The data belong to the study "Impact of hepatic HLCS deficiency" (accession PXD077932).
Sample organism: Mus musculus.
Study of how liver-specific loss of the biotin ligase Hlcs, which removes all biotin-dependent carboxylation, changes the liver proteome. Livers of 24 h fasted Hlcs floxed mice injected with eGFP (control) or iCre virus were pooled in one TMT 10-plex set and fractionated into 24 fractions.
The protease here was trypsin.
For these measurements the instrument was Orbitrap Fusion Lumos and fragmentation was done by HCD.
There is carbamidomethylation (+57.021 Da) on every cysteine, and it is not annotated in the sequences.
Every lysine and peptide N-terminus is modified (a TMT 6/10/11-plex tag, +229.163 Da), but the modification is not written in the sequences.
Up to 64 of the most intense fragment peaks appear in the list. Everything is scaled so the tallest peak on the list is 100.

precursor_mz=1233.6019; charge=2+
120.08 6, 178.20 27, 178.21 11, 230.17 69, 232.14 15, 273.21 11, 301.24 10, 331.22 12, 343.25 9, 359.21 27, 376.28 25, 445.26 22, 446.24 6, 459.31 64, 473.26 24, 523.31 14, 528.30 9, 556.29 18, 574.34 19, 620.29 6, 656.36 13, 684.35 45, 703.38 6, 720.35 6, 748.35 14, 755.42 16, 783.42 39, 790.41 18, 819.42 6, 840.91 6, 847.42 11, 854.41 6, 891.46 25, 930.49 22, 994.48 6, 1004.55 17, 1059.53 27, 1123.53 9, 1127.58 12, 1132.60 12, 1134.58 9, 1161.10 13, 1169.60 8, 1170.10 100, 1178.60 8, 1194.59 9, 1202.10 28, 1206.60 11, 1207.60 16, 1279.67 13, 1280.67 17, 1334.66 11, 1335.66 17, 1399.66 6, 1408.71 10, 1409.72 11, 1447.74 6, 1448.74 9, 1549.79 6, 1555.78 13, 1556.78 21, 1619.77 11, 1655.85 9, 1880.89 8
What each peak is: 376.28 is y1 +K; 523.31 is y2 +M[Oxidation]; 854.41 is y5 +SED; 1619.77 is y11; 359.21 is b1 +E; 473.26 is b2 +N; 620.29 is b3 +M[Oxidation]; 748.35 is b4 +Q; 847.42 is b5 +V; 994.48 is b6 +F; 1123.53 is b7 +E; 459.31 is y2-CH4SO; 574.34 is y3-CH4SO; 703.38 is y4-CH4SO; 790.41 is y5-CH4SO; 891.46 is y6-CH4SO; 1004.55 is y7-CH4SO; 1132.60 is y8-CH4SO; 1178.60 is y8-H2O; 1279.67 is y9-CH4SO; 1408.71 is y10-CH4SO; 1555.78 is y11-CH4SO; 556.29 is b3-CH4SO; 684.35 is b4-CH4SO; 783.42 is b5-CH4SO; 930.49 is b6-CH4SO; 1059.53 is b7-CH4SO; 1206.60 is b8-CH4SO; 1334.66 is b9-CH4SO; 1447.74 is b10-CH4SO; 331.22 is a1; 445.26 is a2; 720.35 is a4; 819.42 is a5; 120.08 is imm F; 230.17 is intact tag; 1207.60 is b8-CH4SO iso1; 1280.67 is y9-CH4SO iso1; 1335.66 is b9-CH4SO iso1; 1409.72 is y10-CH4SO iso1; 1448.74 is b10-CH4SO iso1; 1556.78 is y11-CH4SO iso1
Hits:
1. ENM[Oxidation]QVFEFQLTSEDM[Oxidation]K, probability 99%
Molecular formula: C101[13C]8H170N22[15N]2O36S2 | Calculated mass: 2465.1860 Da | Intensity explained: 69% | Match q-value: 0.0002 | Source protein: Estradiol 17 beta-dehydrogenase 5 (Akr1c6, P70694) | Position in protein: 279-294 | Species: Mus musculus | Precursor neutral mass: 2465.189 Da